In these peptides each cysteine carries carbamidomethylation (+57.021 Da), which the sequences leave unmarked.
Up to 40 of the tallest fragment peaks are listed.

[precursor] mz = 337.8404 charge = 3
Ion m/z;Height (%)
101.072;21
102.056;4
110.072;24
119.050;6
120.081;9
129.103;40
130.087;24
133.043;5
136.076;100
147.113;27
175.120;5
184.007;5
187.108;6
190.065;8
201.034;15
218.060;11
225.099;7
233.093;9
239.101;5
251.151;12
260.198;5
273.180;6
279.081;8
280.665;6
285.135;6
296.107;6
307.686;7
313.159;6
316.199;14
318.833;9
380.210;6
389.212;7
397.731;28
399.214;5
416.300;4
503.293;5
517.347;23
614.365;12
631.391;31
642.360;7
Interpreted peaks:
* 147.113 = y1 +K
* 260.198 = y2 +L
* 416.300 = y3 +R
* 517.347 = y4 +T
* 631.391 = y5 +N
* 316.199 = y5++
* 397.731 = y6++ +Y
* 318.833 = y7+++ +C
* 218.060 = b2 +GC
* 129.103 = y1-H2O
* 130.087 = y1-NH3
* 614.365 = y5-NH3
* 307.686 = y5-NH3++
* 190.065 = a2
* 133.043 = immonium C(cam)
* 136.076 = immonium Y
Candidates, best first: {"GCYNTRLK": 0.99}
PTMs: only the fixed ones
Elemental formula: C42H70N14O13S
Calculated mass: 1010.4967 Da
Backbone bonds with an ion: 7 of 7
Protein match: ATP-dependent RNA helicase DDX1 (DDX1, Q92499)
Residues whose order the peaks leave open: none

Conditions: The material is from Homo sapiens. Sample conditions: material: colorectal tissue, microdissected cells (FFPE); clinical group: cancer. Digestion protease: trypsin. Acquired with HCD fragmentation.